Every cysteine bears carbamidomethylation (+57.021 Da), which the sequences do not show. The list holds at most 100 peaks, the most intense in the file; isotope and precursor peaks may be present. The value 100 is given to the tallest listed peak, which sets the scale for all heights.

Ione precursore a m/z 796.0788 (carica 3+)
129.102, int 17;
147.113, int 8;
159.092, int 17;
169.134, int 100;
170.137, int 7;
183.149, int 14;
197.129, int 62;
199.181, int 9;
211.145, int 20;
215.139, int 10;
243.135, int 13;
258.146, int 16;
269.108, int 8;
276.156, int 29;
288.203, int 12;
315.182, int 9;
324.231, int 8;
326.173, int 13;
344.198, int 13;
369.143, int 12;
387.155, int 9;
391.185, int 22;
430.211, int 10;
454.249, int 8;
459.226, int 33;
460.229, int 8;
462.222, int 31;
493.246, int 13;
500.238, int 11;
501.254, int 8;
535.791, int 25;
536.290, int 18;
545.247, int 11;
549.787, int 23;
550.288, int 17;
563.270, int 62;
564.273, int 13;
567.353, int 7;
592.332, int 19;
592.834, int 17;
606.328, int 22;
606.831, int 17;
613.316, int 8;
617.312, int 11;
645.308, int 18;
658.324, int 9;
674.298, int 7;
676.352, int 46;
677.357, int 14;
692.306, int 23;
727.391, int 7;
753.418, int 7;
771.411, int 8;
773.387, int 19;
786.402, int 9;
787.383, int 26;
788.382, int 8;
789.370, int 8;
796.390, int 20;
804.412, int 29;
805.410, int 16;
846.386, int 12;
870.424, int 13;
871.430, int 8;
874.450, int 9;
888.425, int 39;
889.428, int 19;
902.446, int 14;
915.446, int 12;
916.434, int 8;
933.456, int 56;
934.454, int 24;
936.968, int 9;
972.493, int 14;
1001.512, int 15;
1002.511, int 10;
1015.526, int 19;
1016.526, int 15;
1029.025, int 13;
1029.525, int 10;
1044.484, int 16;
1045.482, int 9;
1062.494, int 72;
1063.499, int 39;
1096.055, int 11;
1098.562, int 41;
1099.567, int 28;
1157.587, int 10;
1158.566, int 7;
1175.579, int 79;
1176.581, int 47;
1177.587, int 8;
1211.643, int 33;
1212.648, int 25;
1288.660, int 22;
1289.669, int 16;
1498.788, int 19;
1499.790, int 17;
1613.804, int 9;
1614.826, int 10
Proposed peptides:
1) PVFDWKDPLILEEQLTADEK | 0.99
Molecular formula: C110H168N24O35
Precursor error: +1.7 ppm
Bond coverage: 17 of 19
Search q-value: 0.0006
Source protein: Glutaryl-CoA dehydrogenase, mitochondrial (Gcdh, Q60759)
Position in protein: 46-65
Neutral mass: 2385.215 Da
Residues whose order the peaks leave open: P1-V2, K6-D7
Peak identities:
169.134  a2
1175.579  y10
1062.494  y9
197.129  b2
563.270  y5
933.456  y8
1176.581  y10 13C
676.352  y6
1098.562  b9
1063.499  y9 13C
888.425  b7
1211.643  b10
459.226  b4
462.222  y4
276.156  y2
804.412  y7
1099.567  b9 13C
787.383  y7-17
1212.648  b10 13C
934.454  y8 13C
549.787  b9^2+
1288.660  y11
391.185  y3
606.328  b10^2+
211.145  int PL
889.428  b7 13C
1498.788  y13
645.308  b5
129.102  y1-18
1499.790  y13 13C
606.831  b10^2+ 13C
159.092  Imm-W
550.288  b9^2+ 13C
805.410  y7 13C
1044.484  y9-18
1289.669  y11 13C
258.146  y2-18
183.149  int PL-28
677.357  y6 13C
326.173  int DPL
243.135  int LE
493.246  b8^2+
564.273  y5 13C
870.424  b7-18
344.198  b3
915.446  y8-18
617.312  a5
500.238  int LEEQ
215.139  int LT
430.211  int DWK
1045.482  y9-18 13C
786.402  y7-18
315.182  int WK
324.231  int PLI
147.113  y1
460.229  b4 13C
916.434  y8-17
788.382  y7-17 13C
871.430  b7-18 13C
1177.587  y10 13C2
1158.566  y10-17
727.391  b12^2+
170.137  a2 13C

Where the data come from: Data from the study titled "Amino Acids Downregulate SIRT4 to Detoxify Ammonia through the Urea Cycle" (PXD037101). Taxonomy: Mus musculus. Conditions of this sample: material: liver; extract: carbamyl-lysine peptide immunoenrichment. The peptides result from digestion with trypsin. These are HCD spectra acquired on Orbitrap Fusion Lumos.